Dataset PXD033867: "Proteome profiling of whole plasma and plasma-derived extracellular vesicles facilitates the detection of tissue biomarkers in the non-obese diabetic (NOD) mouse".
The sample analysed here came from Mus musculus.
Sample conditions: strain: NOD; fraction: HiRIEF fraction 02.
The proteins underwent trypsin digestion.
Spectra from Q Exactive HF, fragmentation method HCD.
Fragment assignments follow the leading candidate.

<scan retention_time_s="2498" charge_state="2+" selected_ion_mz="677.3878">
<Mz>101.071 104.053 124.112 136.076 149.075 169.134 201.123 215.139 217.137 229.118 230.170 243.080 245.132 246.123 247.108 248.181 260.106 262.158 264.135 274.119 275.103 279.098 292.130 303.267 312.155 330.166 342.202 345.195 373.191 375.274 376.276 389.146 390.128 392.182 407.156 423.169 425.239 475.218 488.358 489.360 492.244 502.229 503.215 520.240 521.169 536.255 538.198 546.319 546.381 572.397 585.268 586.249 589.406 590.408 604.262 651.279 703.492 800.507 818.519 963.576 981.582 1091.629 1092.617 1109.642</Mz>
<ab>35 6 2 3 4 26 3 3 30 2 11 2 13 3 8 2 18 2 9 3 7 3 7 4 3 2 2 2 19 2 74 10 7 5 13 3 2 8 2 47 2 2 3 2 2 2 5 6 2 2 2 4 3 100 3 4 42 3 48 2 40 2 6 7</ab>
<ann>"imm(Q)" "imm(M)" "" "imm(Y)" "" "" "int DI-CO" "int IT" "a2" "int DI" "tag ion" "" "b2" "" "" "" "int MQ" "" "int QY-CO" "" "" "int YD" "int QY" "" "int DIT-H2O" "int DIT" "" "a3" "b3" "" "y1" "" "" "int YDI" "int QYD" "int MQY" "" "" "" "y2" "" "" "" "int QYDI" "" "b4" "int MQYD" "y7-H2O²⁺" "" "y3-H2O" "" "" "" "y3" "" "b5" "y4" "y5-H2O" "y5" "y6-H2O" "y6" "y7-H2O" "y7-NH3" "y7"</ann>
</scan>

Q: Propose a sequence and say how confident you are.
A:
1) LMQYDITIK(tmt) [0.99]

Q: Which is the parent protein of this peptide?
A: Inter-alpha-trypsin inhibitor heavy chain H1 (Itih1, Q61702), residues 169 to 177.